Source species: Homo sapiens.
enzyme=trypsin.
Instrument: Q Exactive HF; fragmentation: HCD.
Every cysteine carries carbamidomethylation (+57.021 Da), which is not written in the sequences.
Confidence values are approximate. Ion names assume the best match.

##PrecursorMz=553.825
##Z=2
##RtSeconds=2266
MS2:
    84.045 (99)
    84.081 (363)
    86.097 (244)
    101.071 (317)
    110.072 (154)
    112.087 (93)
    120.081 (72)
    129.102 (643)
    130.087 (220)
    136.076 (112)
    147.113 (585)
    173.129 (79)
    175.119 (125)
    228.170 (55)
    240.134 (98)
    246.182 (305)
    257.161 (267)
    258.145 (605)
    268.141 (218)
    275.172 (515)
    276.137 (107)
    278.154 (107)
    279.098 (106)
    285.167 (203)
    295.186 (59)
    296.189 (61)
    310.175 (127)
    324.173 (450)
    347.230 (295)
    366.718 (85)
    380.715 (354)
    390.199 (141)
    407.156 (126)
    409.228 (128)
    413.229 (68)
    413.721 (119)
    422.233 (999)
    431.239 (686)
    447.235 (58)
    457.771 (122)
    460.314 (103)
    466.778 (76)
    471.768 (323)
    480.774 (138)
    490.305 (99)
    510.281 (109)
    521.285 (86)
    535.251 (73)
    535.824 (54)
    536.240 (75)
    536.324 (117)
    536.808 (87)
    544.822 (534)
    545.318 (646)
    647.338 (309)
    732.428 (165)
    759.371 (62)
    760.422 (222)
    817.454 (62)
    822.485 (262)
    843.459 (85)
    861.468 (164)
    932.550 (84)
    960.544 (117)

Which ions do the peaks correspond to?
147.11 y1; 246.18 y2; 347.23 y3; 460.31 y4; 822.49 y8; 285.17 b2; 510.28 b5; 647.34 b6; 324.17 b6^2; 760.42 b7; 380.72 b7^2; 861.47 b8; 431.24 b8^2; 960.54 b9; 480.77 b9^2; 129.10 y1-H2O; 130.09 y1-NH3; 228.17 y2-H2O; 268.14 b2-NH3; 843.46 b8-H2O; 422.23 b8-H2O^2; 471.77 b9-H2O^2; 101.07 a1; 732.43 a7; 932.55 a9; 544.82 p-H2O^2; 545.32 p-NH3^2; 84.05 Imm-Q-NH3; 84.08 Imm-K-NH3; 86.10 Imm-L/I; 110.07 Imm-H; 112.09 Imm-R-NH3

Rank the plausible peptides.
{"QRPGAHLTVK": 0.99}

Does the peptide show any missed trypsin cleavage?
Missed sites: 0.

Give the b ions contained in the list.
b2, b5, b6, b7, b8 and b9.

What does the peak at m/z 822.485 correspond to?
Assignment for m/z 822.485: y8, i.e. the last 8 residues (PGAHLTVK), charge 1+.